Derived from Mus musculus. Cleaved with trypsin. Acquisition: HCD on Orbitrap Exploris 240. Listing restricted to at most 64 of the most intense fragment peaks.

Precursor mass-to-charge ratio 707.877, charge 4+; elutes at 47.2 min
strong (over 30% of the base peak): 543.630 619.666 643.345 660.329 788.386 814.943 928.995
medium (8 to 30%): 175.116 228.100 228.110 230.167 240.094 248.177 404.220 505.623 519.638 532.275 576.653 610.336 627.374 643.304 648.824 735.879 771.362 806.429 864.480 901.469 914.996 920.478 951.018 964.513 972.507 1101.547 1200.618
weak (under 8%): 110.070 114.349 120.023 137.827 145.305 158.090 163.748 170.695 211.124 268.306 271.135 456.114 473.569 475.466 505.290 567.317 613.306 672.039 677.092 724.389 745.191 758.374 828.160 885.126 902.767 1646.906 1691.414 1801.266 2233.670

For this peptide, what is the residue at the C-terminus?
It is arginine (R).

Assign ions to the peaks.
175.116 -> y(1), 404.220 -> y(3), 532.275 -> y(4), 660.329 -> y(5), 788.386 -> y(6), 901.469 -> y(7), 972.507 -> y(8), 1101.547 -> y(9), 1200.618 -> y(10), 505.290 -> b(9)(3+), 814.943 -> b(10)(2+), 543.630 -> b(10)(3+), 864.480 -> b(11)(2+), 576.653 -> b(11)(3+), 928.995 -> b(12)(2+), 619.666 -> b(12)(3+), 964.513 -> b(13)(2+), 643.345 -> b(13)(3+), 158.090 -> y(1)-NH3, 643.304 -> y(5)-NH3, 771.362 -> y(6)-NH3, 613.306 -> b(3)-NH3, 627.374 -> b(7)-NH3(2+), 806.429 -> b(10)-NH3(2+), 920.478 -> b(12)-NH3(2+), 230.167 -> intact tag, 505.623 -> b(9)(3+) M+1

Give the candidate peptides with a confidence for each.
(+229.16)-DRELGLK(+229.16)NEDVEALQQQQTR, 99%

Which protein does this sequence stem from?
RILP-like protein 1 (Rilpl1, Q9JJC6), residues 181 to 200.

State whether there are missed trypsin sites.
2 found, after R2 and K7.

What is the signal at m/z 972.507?
The signal at m/z 972.507 corresponds to y(8), namely the last 8 residues (ALQQQQTR), charge 1+.

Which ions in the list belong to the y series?
y1, y3, y4, y5, y6, y7, y8, y9 and y10.